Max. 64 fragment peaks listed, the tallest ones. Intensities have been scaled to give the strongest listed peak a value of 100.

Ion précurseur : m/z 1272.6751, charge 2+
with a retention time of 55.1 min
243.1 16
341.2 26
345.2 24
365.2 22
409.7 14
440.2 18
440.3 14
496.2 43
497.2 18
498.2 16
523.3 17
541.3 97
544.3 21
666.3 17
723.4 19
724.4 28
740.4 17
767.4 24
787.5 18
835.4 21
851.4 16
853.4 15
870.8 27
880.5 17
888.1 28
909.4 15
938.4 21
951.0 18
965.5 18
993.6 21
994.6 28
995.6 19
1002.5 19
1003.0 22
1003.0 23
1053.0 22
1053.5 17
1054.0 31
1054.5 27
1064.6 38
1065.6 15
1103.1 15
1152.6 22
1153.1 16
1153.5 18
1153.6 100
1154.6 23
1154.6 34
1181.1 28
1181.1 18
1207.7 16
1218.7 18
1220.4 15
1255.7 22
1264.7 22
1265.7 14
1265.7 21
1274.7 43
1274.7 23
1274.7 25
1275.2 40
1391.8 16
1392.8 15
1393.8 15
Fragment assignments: 341.2 (b4+), 440.2 (b5+), 496.2 (y3+), 497.2 (y3+ isotope), 523.3 (b6-H2O+), 541.3 (b6+), 666.3 (y5+), 723.4 (y6+), 767.4 (b8+), 880.5 (b9+), 909.4 (y8+), 993.6 (b10+), 1002.5 (y19++), 1053.0 (y20++), 1064.6 (b11+), 1065.6 (b11+ isotope), 1153.6 (y10+), 1154.6 (y10+ isotope), 1207.7 (a13+), 1218.7 (b13-NH3+), 1274.7 (b14-H2O+), 1391.8 (b15+), 1392.8 (b15+ isotope)
Sequence: ALGVVTPELLAGNGVPFGEGAVWYK
Confidence: high
Modifications: none; Elemental formula: C120H182N28O33; Calculated monoisotopic mass: 2543.3424 Da; Share of listed intensity explained: 43%; Bonds covered: 12 of 24; Termini: one end was not made by the enzyme; Order not fixed by the main ion series: A1-V4, P7-E8, G12-V15, P16-F17, G18-E19, A21-V22, W23-K25

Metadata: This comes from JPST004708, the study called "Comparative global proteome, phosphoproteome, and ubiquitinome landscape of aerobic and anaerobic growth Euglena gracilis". The sample comes from Euglena gracilis. Cleavage enzyme: trypsin. The fragment scans are low resolution (about ±0.5 m/z).